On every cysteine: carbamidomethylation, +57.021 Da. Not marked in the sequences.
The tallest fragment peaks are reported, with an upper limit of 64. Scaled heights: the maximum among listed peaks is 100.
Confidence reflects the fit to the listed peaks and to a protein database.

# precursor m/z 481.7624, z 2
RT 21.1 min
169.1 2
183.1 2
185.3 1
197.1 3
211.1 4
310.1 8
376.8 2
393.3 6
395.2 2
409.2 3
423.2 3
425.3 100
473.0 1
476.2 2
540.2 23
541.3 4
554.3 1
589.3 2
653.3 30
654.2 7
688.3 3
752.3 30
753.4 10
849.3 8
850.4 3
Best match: IPVIMM[+15.9949]SR [strong, 85%]; or IPVIM[+15.9949]MSR [very weak, 15%]
Modified residues: oxidation on M6
Molecular formula: C41H75N11O11S2
Precursor error: +1.4 ppm
Matched intensity: 92%
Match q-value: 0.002
Ions assigned (first sequence): 183.1 [a2] | 211.1 [b2] | 310.1 [b3] | 376.8 [y6^2] | 409.2 [y3] | 423.2 [b4] | 425.3 [y7^2] | 540.2 [y4] | 541.3 [y4 13C] | 554.3 [b5] | 653.3 [y5] | 654.2 [y5 13C] | 752.3 [y6] | 753.4 [y6 13C] | 849.3 [y7] | 850.4 [y7 13C]

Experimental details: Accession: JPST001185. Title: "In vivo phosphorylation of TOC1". The sample comes from Arabidopsis thaliana. Conditions of this sample: material: leaf; extract: anti-Myc immunoprecipitate, SDS-PAGE gel band. Protease for the digest: trypsin. Precursors were fragmented using CID; instrument: LTQ Orbitrap. The fragment scans are low resolution (about ±0.5 m/z).